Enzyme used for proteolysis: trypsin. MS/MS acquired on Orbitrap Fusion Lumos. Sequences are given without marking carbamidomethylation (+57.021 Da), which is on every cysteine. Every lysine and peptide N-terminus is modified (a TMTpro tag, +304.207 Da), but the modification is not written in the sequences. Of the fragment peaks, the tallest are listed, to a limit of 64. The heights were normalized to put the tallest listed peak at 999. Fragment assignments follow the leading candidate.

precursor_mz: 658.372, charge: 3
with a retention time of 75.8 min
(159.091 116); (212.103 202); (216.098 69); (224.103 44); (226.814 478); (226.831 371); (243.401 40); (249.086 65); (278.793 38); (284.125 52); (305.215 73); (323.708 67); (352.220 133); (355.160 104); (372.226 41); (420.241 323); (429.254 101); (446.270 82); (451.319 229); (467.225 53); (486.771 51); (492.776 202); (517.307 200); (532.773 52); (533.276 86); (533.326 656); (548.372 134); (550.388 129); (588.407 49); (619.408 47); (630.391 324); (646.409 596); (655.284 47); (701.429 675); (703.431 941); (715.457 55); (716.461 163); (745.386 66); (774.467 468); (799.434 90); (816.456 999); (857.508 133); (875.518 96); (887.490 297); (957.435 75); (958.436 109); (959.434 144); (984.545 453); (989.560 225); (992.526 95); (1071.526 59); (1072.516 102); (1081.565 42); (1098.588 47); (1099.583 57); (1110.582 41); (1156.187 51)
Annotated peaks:
- 212.103: int NP
- 216.098: int TN
- 284.125: int PAN(deam)
- 305.215: whole tag
- 355.160: int PAN(deam)A
- 372.226: y3-NH3
- 420.241: b1
- 446.270: y4
- 492.776: y10 2+
- 517.307: y5
- 533.326: b2
- 630.391: y6
- 646.409: b3
- 701.429: y7
- 703.431: b4
- 774.467: b5
- 799.434: y8-NH3
- 816.456: y8
- 857.508: b6-H2O
- 875.518: b6
- 887.490: y9
- 984.545: y10
- 989.560: b7
- 1081.565: y11-NH3
- 1098.588: y11
- 1099.583: y11 iso1
Assignment: DLLGATNPAN(deam)ALAGTLR (99%)
Mods: deamidation on N10 | Calculated mass: 1972.0914 Da | Share of listed intensity explained: 69% | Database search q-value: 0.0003 | Observed mass: 1972.094 Da